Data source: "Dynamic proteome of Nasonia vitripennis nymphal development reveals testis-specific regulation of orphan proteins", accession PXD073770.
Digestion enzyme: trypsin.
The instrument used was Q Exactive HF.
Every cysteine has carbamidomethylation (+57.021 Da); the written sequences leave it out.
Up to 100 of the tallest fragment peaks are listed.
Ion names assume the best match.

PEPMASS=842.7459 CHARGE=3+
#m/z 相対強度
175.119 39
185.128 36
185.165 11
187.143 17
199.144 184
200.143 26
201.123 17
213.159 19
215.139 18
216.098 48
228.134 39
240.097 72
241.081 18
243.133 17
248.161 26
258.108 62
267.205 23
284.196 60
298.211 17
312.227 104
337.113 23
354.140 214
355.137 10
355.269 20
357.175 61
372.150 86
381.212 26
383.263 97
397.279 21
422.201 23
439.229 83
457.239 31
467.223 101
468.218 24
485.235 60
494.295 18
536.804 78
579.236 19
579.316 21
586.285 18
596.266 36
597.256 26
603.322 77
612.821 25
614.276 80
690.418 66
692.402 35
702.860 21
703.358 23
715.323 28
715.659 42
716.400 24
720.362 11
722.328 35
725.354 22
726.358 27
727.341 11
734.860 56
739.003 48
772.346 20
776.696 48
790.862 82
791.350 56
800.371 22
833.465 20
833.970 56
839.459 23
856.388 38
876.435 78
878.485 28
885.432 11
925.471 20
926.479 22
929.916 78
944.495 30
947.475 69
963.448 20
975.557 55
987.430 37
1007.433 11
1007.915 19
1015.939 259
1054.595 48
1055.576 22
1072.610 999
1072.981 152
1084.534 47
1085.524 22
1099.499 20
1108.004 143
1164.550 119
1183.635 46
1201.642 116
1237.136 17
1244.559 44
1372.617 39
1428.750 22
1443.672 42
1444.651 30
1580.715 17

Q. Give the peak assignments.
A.
175.119,y1 +R
603.322,y6
716.400,y7 +I
876.435,y8 +C
947.475,y9 +A
1084.534,y10 +H
1244.559,y11 +C
1372.617,y12 +Q
1443.672,y13 +A
722.328,y13²⁺
1580.715,y14 +H
790.862,y14²⁺
856.388,y15²⁺ +M
929.916,y16²⁺ +F
987.430,y17²⁺ +D
1015.939,y18²⁺ +G
1108.004,y20²⁺ +AL
739.003,y20³⁺
1164.550,y21²⁺ +I
776.696,y21³⁺
199.144,b2 +VV
312.227,b3 +I
383.263,b4 +A
586.285,y6-NH3
614.276,y11-NH3²⁺
1007.433,y18-NH3²⁺
1099.499,y20-NH3²⁺
355.269,a4
216.098,GGT internal
228.134,IGG internal
284.196,VIA internal
298.211,IAL internal
357.175,ALGD internal
397.279,VIAL internal

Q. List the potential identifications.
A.
1) VVIALGDFMHAQCHACIGGTNVR [secure]
Probably co-isolated: EQNLEPPSTPVIFSK/2 at m/z 843.44, with b2 258.108, b3 372.150, y3 381.212, b4 485.235, y4 494.295, y6 690.418, y9 975.557, y10 1072.610, y11 1201.642